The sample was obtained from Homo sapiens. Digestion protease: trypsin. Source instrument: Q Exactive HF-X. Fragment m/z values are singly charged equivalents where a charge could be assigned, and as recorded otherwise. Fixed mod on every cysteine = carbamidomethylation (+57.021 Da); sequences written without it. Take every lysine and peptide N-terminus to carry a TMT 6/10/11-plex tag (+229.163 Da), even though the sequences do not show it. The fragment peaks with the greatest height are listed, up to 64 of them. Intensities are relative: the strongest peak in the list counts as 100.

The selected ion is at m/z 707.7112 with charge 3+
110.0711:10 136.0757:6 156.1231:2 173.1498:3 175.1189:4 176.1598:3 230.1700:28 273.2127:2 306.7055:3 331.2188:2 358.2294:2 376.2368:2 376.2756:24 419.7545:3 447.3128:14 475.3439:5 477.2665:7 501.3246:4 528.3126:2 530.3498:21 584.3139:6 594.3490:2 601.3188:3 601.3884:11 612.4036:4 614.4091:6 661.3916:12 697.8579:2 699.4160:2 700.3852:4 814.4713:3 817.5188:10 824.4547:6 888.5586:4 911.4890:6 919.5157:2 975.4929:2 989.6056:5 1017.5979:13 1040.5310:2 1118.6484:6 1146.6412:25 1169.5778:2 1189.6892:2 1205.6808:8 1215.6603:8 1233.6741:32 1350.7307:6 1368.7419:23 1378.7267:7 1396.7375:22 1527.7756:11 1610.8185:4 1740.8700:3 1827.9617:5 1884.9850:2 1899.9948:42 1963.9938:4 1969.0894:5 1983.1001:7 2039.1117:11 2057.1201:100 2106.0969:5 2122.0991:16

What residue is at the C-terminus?
The residue is lysine (K).

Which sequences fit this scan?
1. TKEAEESYMM[Oxidation]AK 0.99

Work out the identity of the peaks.
376.2756 (y1), 447.3128 (y2), 594.3490 (y3), 975.4929 (y6), 331.2188 (b1), 817.5188 (b3), 888.5586 (b4), 1017.5979 (b5), 1146.6412 (b6), 1233.6741 (b7), 1396.7375 (b8), 1527.7756 (b9), 530.3498 (y3-CH4SO), 661.3916 (y4-CH4SO), 824.4547 (y5-CH4SO), 911.4890 (y6-CH4SO), 1040.5310 (y7-CH4SO), 1169.5778 (y8-CH4SO), 1215.6603 (b7-H2O), 1378.7267 (b8-H2O), 1610.8185 (b10-CH4SO), 989.6056 (a5), 1118.6484 (a6), 1205.6808 (a7), 1368.7419 (a8), 136.0757 (imm Y), 230.1700 (cleaved tag)

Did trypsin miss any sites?
The count is 1, after K2.

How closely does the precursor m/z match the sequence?
Calculated m/z 707.7107 implies an error of +0.7 ppm.

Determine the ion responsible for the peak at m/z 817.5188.
Ion: b3. m/z: 817.5188. Corresponds to the first 3 residues (TKE), charge 1+.